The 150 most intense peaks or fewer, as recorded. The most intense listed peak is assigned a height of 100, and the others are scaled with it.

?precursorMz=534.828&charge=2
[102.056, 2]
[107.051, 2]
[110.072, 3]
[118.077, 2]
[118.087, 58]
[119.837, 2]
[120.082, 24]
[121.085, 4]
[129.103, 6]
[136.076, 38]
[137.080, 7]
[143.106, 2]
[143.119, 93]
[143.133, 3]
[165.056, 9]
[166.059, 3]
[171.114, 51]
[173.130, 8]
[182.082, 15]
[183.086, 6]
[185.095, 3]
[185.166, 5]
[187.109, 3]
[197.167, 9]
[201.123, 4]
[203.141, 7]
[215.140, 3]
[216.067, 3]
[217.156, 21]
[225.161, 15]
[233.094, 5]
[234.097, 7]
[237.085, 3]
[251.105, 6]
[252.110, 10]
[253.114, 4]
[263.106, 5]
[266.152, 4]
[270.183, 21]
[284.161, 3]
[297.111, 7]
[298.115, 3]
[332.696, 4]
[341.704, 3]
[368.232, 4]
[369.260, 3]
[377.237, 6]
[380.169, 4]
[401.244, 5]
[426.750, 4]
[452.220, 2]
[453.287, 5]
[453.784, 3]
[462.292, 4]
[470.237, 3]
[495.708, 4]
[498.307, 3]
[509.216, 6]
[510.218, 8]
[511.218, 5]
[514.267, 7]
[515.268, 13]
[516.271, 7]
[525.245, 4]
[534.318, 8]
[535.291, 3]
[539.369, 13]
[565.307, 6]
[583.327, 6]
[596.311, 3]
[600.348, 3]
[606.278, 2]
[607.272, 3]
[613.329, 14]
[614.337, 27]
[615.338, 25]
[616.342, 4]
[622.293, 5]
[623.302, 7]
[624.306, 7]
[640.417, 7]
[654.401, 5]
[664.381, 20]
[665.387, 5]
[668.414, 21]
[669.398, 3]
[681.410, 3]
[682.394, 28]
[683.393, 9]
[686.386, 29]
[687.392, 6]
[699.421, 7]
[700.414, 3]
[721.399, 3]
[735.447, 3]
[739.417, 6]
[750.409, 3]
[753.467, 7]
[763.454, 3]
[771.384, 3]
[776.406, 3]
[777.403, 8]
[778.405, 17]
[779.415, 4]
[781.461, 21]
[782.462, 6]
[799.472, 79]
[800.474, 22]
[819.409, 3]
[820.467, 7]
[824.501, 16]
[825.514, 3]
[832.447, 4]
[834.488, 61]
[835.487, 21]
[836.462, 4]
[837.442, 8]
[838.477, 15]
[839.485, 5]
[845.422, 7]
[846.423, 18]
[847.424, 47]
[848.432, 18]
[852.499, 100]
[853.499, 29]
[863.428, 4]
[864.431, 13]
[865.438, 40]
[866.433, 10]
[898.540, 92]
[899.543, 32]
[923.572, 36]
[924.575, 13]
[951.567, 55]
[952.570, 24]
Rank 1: GIVLREPSVV
Est. probability: 0.99
Modifications: none
Elemental formula: C48H85N13O14
Calculated monoisotopic mass: 1067.6339 Da
Explained intensity: 55%
Specificity: one end was not made by the enzyme
Assigned peaks:
  118.087 y1 +V
  217.156 y2 +V
  401.244 y4 +PS
  686.386 y6 +RE
  799.472 y7 +L
  898.540 y8 +V
  171.114 b2 +GI
  270.183 b3 +V
  539.369 b5 +LR
  668.414 b6 +E
  852.499 b8 +PS
  426.750 b8++
  951.567 b9 +V
  781.461 y7-H2O
  834.488 b8-H2O
  143.119 a2
  640.417 a6
  824.501 a8
  923.572 a9
  185.095 int. PS
  187.109 int. SV
  266.152 int. PSV-H2O
  284.161 int. PSV
  369.260 int. VLR
  470.237 int. REPS
  498.307 int. VLRE
  102.056 immonium E
  687.392 y6 isotope
  782.462 y7-H2O isotope
  800.474 y7 isotope
  835.487 b8-H2O isotope
  853.499 b8 isotope
  899.543 y8 isotope
  924.575 a9 isotope
  952.570 b9 isotope

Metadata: This one is from Desulfofundulus sp. TPOSR. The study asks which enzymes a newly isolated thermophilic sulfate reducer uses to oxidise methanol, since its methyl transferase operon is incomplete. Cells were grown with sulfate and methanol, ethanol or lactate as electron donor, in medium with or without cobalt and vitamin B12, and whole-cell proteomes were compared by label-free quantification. Experimental condition: strain: TPOSR (DSM 110707); genome: GCF_011393055.1; material: cells; treatment: methanol (20 mM) as electron donor; time: mid-exponential phase. Enzymatic digestion was performed using trypsin. Instrument = Orbitrap Exploris 480; fragmentation = HCD.